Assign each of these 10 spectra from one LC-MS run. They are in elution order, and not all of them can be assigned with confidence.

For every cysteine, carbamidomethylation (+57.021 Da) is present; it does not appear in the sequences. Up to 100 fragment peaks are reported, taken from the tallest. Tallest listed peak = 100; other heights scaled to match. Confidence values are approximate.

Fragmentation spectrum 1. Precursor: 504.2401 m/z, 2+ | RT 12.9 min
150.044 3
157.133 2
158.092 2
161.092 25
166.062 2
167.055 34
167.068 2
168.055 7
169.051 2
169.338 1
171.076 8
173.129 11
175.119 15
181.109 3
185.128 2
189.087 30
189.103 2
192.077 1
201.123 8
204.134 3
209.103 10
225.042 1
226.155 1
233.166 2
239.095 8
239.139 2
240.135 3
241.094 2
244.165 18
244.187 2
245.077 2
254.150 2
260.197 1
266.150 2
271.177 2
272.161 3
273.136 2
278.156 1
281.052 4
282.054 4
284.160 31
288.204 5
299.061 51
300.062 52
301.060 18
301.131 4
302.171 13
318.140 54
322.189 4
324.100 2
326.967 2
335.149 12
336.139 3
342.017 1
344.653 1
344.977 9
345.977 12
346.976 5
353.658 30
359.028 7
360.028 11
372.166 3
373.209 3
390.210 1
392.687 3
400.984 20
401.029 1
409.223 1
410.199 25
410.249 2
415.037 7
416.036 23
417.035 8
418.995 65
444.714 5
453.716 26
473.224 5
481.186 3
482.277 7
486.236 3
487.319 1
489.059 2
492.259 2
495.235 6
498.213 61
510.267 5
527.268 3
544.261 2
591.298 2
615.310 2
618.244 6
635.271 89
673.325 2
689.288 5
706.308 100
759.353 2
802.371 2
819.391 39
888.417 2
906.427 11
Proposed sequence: TSLAHYCR [99%]
Chemical formula: C42H66N14O13S
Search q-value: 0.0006
Measured neutral mass: 1006.466 Da
Interpreted peaks:
y1 175.119
y2 335.149
y3 498.213
y4 635.271
y4++ 318.140
y5 706.308
y5++ 353.658
y6 819.391
y6++ 410.199
y7 906.427
y7++ 453.716
b2 189.087
b3 302.171
b4 373.209
b5 510.267
b6 673.325
y1-NH3 158.092
y3-NH3 481.186
y4-NH3 618.244
y5-NH3 689.288
y6-NH3 802.371
y7-H2O 888.417
y7-H2O++ 444.714
b2-H2O 171.076
b3-H2O 284.160
b5-H2O 492.259
a2 161.092
p-H2O++ 495.235
internal-LA-CO 157.133
internal-SL-CO 173.129
internal-AH-CO 181.109
internal-LA 185.128
internal-SL 201.123
internal-AH 209.103
internal-SLA-H2O 254.150
internal-SLA 272.161
internal-HY-CO 273.136
internal-HY 301.131
internal-LAH 322.189
internal-YC 324.100
internal-AHY 372.166

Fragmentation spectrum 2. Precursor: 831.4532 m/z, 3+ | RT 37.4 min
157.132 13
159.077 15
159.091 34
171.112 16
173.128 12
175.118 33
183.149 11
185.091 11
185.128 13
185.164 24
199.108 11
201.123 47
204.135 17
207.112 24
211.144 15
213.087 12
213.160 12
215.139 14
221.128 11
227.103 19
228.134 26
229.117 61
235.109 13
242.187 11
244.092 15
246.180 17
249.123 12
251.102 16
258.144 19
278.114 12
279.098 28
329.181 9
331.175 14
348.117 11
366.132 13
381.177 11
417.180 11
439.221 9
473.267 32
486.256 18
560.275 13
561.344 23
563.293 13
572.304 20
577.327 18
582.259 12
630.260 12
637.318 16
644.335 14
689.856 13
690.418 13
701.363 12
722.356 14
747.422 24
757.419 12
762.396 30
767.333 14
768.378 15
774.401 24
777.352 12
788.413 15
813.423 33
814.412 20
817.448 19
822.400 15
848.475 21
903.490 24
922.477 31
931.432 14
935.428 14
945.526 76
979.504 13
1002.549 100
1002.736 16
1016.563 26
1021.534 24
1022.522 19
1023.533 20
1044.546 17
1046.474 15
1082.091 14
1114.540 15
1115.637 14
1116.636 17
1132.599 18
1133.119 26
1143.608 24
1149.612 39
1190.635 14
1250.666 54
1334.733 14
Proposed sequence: VETGVLKP(+15.99)GM(+15.99)VVTFGPTGLTTEVK [70%]; or something unlisted [30%]
Measured neutral mass: 2491.338 Da
Interpreted peaks:
y2 246.180
y5 577.327
y7 747.422
y8 848.475
y9 945.526
y9++ 473.267
y10 1002.549
y11 1149.612
y12 1250.666
y21++ 1082.091
y22++ 1132.599
b2 229.117
b5 486.256
b10 1044.546
b11 1143.608
b11++ 572.304
b15++ 774.401
b11-H2O++ 563.293
b16-NH3++ 814.412
a2 201.123
internal-TGV 258.144
internal-P(+15.99)GM(+15.99)V 417.180

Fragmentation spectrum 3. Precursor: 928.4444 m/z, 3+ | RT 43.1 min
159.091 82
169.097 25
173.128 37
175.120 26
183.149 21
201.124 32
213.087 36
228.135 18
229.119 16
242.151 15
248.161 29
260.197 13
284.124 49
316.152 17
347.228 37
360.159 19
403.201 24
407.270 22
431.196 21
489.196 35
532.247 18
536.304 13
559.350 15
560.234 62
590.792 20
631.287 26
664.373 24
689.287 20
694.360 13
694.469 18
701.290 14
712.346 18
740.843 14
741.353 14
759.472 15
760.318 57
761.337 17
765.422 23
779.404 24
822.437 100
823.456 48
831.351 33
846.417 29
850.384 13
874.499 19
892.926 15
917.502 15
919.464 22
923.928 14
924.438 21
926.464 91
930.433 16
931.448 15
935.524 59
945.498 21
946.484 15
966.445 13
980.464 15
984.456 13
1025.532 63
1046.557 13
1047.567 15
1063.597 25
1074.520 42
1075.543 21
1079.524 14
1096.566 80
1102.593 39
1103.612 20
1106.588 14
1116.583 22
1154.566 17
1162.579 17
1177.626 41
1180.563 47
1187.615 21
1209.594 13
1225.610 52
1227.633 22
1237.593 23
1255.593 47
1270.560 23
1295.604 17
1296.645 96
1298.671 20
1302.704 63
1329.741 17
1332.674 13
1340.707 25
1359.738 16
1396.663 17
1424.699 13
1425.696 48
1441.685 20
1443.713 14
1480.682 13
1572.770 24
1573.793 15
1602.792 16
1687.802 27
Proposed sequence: RELDGFQVELQ(+0.98)ATDPTEM(+15.99)GLDVFR [45%]; or RELDGFQVELQATDPTEM(+15.99)GLDVFR isolated at M+1 [35%]; or something unlisted [20%]
Either deamidation, or the instrument picked a heavier isotope.
Measured neutral mass: 2782.311 Da
Interpreted peaks under the best match:
y1 175.120
y10 1180.563
y10++ 590.792
y11 1295.604
y12 1396.663
b7 846.417
b8 945.498
b9 1074.520
b10 1187.615
b12++ 694.360
y10-CH4SO 1116.583
y10-H2O 1162.579
b11-H2O 1298.671
b16-NH3++ 892.926

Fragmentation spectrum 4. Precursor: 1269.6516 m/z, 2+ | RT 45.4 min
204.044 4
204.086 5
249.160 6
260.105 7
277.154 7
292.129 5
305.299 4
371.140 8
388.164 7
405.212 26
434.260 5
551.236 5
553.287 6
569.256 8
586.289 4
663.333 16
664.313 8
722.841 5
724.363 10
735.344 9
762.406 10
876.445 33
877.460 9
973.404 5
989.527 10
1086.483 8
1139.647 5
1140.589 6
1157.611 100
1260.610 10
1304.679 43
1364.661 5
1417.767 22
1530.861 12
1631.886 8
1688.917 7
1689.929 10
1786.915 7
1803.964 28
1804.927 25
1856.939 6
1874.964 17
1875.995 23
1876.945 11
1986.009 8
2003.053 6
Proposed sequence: LYQMQAN(+0.98)GTLLFPAINVNDSVTK [98%]
Chemical formula: C113H180N28O36S
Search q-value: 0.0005
Measured neutral mass: 2537.289 Da
Interpreted peaks:
y4 434.260
y6 663.333
y7 762.406
y8 876.445
y9 989.527
y11 1157.611
y12 1304.679
y13 1417.767
y14 1530.861
y15 1631.886
y16 1688.917
y17 1803.964
y18 1874.964
y19 2003.053
b2 277.154
b3 405.212
b5 664.313
b6 735.344
b17 1875.995
y11-NH3 1140.589
y17-NH3 1786.915
y18-H2O 1856.939
y19-NH3 1986.009
b12-NH3 1364.661
a2 249.160
internal-QM 260.105
internal-YQ 292.129
internal-QMQ 388.164
y16 13C 1689.929

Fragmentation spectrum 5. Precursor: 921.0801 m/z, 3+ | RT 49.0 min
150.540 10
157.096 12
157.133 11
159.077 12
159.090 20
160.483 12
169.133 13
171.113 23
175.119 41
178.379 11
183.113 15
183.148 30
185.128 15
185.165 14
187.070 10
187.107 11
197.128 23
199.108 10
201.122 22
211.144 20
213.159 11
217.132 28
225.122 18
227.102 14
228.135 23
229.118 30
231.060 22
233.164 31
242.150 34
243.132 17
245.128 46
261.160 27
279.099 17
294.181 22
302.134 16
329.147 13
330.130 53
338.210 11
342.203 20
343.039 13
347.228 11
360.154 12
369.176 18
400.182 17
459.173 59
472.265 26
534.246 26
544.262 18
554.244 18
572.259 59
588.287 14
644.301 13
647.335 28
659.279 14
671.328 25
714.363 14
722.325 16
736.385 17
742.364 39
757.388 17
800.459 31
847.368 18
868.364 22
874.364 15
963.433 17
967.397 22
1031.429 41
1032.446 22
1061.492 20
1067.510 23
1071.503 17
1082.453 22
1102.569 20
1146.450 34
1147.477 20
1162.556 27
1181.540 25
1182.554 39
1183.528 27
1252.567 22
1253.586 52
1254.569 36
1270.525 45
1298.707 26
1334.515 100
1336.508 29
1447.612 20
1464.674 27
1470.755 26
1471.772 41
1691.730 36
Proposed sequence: DDVELVAVNDPFISTDYM(+15.99)TYM(+31.99)FK [70%]; or something unlisted [30%]
Measured neutral mass: 2760.218 Da
Interpreted peaks:
y2 294.181
y6 868.364
y7 1031.429
y8 1146.450
y10 1334.515
y11 1447.612
y13 1691.730
b2 231.060
b3 330.130
b4 459.173
b5 572.259
b6 671.328
b7 742.364
y8-CH4SO 1082.453
y10-CH4SO 1270.525
b5-H2O 554.244
a3 302.134
a5 544.262
a7 714.363
internal-VND 329.147
internal-VEL 342.203
internal-DPF 360.154
internal-AVND 400.182

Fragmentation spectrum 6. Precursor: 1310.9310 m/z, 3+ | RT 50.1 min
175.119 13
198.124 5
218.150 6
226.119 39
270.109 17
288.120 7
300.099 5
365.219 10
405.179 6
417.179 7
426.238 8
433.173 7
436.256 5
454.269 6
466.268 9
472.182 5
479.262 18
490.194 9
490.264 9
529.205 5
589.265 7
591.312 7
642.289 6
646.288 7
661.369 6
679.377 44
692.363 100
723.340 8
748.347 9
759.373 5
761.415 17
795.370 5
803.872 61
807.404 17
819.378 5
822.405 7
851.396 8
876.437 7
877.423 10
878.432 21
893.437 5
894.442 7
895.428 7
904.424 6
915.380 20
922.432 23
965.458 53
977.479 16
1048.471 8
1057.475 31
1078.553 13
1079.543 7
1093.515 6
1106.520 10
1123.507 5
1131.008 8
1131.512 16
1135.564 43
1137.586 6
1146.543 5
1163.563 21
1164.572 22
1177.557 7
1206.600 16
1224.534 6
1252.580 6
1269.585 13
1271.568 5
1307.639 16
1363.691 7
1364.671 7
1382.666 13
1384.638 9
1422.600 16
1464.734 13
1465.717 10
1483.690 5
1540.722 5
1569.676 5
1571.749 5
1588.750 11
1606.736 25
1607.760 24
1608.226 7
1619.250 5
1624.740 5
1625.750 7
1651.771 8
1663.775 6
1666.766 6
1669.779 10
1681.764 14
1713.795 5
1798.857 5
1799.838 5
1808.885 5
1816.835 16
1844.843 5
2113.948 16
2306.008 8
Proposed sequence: YLGPFSGNSPSYLTGEFPGDYGW(+15.99)DTAGLSADPETFAK [40%]; or something unlisted [60%]
Measured neutral mass: 3929.771 Da
Interpreted peaks:
y2 218.150
y3 365.219
y4 466.268
y6 692.363
y7 807.404
y8 878.432
y9 965.458
y10 1078.553
y11 1135.564
y12 1206.600
y13 1307.639
y15 1624.740
y16 1681.764
y17 1844.843
y20 2113.948
y20++ 1057.475
y21++ 1131.008
y15-H2O 1606.736
y15-H2O++ 803.872
y16-H2O 1663.775
y20-H2O++ 1048.471
b8-NH3 819.378
b12-H2O 1252.580
b17-H2O 1799.838
internal-PGD 270.109
internal-TGE 288.120
internal-FPGD 417.179
internal-PGDY 433.173
internal-W(+15.99)DTA 490.194
y21++ 13C 1131.512
y15 13C 1625.750

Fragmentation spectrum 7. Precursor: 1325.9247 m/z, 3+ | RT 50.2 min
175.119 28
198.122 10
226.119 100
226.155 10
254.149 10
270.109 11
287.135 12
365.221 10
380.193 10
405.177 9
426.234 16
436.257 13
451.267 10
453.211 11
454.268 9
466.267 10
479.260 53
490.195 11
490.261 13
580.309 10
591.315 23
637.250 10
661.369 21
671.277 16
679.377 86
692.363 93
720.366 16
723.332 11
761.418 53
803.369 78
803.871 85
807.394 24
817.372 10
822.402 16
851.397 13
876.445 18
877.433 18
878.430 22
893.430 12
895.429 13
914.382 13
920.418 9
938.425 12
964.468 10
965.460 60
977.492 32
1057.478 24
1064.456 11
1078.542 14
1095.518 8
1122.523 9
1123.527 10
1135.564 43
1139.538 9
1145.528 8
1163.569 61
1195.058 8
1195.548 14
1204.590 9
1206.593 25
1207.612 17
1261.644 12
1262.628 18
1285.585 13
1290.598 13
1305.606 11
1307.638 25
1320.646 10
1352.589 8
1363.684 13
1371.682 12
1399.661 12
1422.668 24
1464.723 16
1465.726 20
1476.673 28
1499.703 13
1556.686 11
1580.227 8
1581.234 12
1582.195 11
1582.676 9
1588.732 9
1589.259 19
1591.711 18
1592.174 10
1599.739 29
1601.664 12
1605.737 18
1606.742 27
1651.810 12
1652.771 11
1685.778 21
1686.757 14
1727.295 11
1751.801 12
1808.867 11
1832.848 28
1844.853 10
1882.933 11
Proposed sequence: YLGPFSGESPSYLTSEFP(+15.99)GDYGWDTAGLSADPETFAK [40%]; or YLGPFSGESPSYLTSEFPGDYGW(+15.99)DTAGLSADPETFAK [35%]; or something unlisted [25%]
These differ only in where the modification sits.
Measured neutral mass: 3974.752 Da
Interpreted peaks under the best match:
y3 365.221
y4 466.267
y6 692.363
y7 807.394
y8 878.430
y9 965.460
y10 1078.542
y11 1135.564
y12 1206.593
y13 1307.638
y14 1422.668
y20++ 1057.478
y22++ 1195.548
b8 851.397
b9 938.425
b11 1122.523
b12 1285.585
b14 1499.703
y13-NH3 1290.598
y15-NH3 1591.711
b9-H2O 920.418
b17-H2O 1844.853
b11 13C 1123.527

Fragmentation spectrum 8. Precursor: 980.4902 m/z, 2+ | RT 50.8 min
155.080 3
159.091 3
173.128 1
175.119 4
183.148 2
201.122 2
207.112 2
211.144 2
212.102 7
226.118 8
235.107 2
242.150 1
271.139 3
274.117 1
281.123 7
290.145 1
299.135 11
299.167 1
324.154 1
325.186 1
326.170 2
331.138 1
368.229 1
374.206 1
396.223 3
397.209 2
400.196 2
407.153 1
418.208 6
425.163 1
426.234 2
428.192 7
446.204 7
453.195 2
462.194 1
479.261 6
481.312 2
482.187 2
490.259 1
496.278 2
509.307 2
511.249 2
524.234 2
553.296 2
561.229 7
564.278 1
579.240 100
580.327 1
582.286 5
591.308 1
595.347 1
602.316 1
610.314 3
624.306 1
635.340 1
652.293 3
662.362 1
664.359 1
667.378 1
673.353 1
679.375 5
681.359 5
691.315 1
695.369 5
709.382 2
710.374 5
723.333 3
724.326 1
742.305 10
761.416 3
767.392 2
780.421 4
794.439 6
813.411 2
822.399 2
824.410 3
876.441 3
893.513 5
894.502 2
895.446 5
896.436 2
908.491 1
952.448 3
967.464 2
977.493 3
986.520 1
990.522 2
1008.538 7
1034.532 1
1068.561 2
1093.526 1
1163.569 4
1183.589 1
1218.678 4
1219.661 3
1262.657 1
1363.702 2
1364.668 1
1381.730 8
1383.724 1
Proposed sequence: IAGGPLGEVVDPLYPGGSFD [99%]
Chemical formula: C90H134N20O29
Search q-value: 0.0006
Measured neutral mass: 1958.966 Da
Interpreted peaks:
y4 425.163
y5 482.187
y6 579.240
y7 742.305
y9 952.448
b3 242.150
b4 299.167
b5 396.223
b6 509.307
b8 695.369
b9 794.439
b10 893.513
b11 1008.538
b13 1218.678
b14 1381.730
y4-H2O 407.153
y6-H2O 561.229
b11-H2O 990.522
b14-H2O 1363.702
a5 368.229
a6 481.312
a8 667.378
internal-GP 155.080
internal-PL-CO 183.148
internal-SF-CO 207.112
internal-PL 211.144
internal-GGP 212.102
internal-SF 235.107
internal-PGGS 299.135
internal-GGPL 325.186
internal-DPL 326.170
internal-PLY 374.206
internal-PLGE 397.209
internal-PGGSF 446.204
internal-PLGEV 496.278
internal-PLGEVV 595.347

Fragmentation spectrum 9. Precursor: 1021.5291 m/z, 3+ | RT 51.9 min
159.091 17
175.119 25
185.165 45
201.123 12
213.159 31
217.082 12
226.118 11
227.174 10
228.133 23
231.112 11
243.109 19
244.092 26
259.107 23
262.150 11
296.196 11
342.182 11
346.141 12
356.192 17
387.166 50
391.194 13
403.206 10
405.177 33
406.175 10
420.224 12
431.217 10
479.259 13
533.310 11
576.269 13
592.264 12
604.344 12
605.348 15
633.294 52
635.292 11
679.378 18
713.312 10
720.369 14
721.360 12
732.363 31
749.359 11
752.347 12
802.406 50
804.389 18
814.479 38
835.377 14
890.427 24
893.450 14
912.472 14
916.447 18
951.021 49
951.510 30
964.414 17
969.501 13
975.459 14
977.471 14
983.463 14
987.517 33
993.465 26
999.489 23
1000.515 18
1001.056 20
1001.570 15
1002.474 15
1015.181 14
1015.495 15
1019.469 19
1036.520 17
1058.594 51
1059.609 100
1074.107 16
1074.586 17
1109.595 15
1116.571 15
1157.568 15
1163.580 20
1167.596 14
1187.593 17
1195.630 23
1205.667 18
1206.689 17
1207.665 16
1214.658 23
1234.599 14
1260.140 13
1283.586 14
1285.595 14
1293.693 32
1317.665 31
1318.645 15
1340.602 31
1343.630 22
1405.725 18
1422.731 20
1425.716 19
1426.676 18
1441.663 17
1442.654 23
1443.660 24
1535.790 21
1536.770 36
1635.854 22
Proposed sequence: LVDTN(+0.98)GAGDAFVGGFLAQLVQGKPIADCVK isolated at M+1 [60%]; or something unlisted [40%]
Measured neutral mass: 3061.565 Da (M+1 peak)
Interpreted peaks:
y5 592.264
y7 802.406
y9 987.517
y11 1214.658
y18++ 951.021
y20++ 1074.107
y21++ 1109.595
y23++ 1195.630
b2 213.159
y9-H2O 969.501
a2 185.165
p-H2O+++ 1015.181

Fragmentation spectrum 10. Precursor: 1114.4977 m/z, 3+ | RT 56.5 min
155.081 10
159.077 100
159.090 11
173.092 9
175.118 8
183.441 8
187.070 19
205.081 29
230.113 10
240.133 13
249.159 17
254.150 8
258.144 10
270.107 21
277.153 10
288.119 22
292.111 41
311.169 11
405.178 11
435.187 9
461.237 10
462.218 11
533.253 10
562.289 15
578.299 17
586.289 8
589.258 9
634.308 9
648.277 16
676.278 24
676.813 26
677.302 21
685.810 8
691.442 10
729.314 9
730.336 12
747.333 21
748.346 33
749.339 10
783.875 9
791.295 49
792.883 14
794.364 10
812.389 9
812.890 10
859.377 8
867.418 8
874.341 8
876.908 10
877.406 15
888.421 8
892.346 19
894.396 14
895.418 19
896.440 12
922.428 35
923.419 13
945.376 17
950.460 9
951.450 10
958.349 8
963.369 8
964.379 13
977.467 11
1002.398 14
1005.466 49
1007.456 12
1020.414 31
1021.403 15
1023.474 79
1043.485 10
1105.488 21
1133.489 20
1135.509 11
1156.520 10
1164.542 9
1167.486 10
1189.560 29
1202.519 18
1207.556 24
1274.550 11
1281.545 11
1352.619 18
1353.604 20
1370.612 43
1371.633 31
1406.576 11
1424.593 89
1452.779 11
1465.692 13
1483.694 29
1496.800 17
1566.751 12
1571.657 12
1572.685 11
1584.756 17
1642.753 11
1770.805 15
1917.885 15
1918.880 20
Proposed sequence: YLGPFSEQTPSYLTGEFPGDYGWDTAGLSAD [99%]
Chemical formula: C153H209N33O52
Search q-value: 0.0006
Measured neutral mass: 3340.471 Da
Interpreted peaks:
y2 205.081
y3 292.111
y5 462.218
y6 533.253
y7 634.308
y8 749.339
y14 1424.593
y15 1571.657
b2 277.153
b5 578.299
b7 794.364
b8 922.428
b9 1023.474
b11 1207.556
b12 1370.612
b13 1483.694
b14 1584.756
b16 1770.805
b17 1917.885
y2-H2O 187.070
y14-H2O 1406.576
b9-H2O 1005.466
b11-H2O 1189.560
b12-H2O 1352.619
b12-NH3 1353.604
b13-H2O 1465.692
b14-H2O 1566.751
a2 249.159
internal-TAG 230.113
internal-GLS-H2O 240.133
internal-GLS 258.144
internal-PGD 270.107
internal-TGE 288.119
internal-TGEF 435.187
internal-PSYL 461.237
internal-PFSEQ 589.258
immonium W 159.090
b17 13C 1918.880

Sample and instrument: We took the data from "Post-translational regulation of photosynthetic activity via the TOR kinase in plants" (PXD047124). The sample was taken from Nicotiana benthamiana. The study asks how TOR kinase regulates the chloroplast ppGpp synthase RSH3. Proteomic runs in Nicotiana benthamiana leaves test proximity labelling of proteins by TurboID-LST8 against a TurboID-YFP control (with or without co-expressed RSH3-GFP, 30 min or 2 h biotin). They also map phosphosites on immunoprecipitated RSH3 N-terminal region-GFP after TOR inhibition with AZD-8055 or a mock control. Conditions of this sample: material: leaf; treatment: biotin labelling; time: 2 h; extract: streptavidin enrichment of biotinylated proteins. Proteins were proteolysed with trypsin. Run on Q Exactive, fragmented with HCD.